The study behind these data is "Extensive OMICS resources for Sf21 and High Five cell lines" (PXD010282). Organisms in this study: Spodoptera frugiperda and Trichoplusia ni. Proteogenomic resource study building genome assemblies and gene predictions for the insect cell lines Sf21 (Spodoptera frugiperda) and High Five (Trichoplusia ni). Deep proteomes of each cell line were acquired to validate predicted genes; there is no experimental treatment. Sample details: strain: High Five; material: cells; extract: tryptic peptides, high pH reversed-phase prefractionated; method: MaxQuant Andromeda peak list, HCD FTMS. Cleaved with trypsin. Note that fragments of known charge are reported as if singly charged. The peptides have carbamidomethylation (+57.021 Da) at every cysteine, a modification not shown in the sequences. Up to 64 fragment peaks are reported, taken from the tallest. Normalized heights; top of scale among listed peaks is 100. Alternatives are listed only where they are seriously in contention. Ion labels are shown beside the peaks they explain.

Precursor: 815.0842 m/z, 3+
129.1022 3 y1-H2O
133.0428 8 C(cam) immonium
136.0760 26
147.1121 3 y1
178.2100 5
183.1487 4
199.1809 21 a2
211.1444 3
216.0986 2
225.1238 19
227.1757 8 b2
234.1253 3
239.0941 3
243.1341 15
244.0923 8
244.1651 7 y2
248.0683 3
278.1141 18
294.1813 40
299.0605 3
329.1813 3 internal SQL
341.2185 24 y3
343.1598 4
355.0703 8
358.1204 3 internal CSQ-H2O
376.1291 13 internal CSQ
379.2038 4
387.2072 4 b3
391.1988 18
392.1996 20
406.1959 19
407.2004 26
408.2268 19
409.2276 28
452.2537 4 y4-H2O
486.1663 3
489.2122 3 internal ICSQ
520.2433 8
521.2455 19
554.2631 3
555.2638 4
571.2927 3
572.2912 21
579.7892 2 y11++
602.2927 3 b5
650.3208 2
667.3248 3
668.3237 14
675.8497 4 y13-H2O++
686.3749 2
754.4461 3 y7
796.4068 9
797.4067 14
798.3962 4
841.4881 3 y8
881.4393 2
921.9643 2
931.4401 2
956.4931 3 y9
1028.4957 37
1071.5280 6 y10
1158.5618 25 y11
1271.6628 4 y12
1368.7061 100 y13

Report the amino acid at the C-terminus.
K = lysine.

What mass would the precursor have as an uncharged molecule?
Applying (m/z − 1.00728) × 3 yields 2442.231 Da.

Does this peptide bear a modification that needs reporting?
No modifications to list.

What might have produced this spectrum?
LICSQLSSSVPLSDDSGKVEPPK (99%)

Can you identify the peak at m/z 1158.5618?
Peak at m/z 1158.5618, assigned y11: the last 11 residues (SDDSGKVEPPK), charge 1+.

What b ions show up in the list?
b2, b3 and b5.

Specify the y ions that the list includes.
y1, y2, y3, y7, y8, y9, y10, y11, y12 and y13.

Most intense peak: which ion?
Peak m/z 1368.7061 -> y13: the last 13 residues (PLSDDSGKVEPPK), charge 1+.